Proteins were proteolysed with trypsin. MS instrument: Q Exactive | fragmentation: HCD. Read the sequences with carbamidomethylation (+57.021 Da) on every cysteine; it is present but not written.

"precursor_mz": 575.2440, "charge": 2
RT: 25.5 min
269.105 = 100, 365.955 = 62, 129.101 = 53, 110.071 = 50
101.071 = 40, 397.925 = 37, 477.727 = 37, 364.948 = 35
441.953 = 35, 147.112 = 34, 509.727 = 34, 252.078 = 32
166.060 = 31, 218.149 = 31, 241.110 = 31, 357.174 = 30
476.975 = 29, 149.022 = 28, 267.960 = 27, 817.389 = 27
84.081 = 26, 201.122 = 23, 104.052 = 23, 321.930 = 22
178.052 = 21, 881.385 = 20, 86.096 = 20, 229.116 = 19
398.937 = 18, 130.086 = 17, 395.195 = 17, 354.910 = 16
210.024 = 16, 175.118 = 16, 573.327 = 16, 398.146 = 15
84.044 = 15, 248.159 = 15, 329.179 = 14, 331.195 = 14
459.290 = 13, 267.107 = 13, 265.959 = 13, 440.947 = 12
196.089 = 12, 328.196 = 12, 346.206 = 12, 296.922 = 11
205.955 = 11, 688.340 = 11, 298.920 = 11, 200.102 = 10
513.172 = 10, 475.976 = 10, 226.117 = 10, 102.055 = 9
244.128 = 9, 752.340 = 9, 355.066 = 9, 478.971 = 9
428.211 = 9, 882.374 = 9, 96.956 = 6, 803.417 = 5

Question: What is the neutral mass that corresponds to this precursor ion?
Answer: 1148.473 Da = 2 × (m/z − 1.00728).

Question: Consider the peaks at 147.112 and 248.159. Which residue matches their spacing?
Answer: Difference 101.047, in line with threonine (T) (residue mass 101.048).

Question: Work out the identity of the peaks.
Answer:
147.112 → y_1+
248.159 → y_2+
395.195 → y_3+
752.340 → y_6+
881.385 → y_7+
509.727 → y_8++
269.105 → b_2+
398.146 → b_3+
513.172 → b_4+
129.101 → y_1-H2O+
130.086 → y_1-NH3+
331.195 → y_3-CH4SO+
817.389 → y_7-CH4SO+
477.727 → y_8-CH4SO++
241.110 → a_2+
84.044 → imm(E-H2O)
84.081 → imm(K-NH3)
86.096 → imm(L/I)
102.055 → imm(E)
104.052 → imm(M)
110.071 → imm(H)

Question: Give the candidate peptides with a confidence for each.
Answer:
  MHEDIEM(ox)TK (prob. 0.99)

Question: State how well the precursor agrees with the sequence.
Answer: The error is -9.3 ppm, given a calculated m/z of 575.2494.

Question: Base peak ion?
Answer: The annotation at m/z 269.105 is b_2+, which stands for the first 2 residues (MH), charge 1+.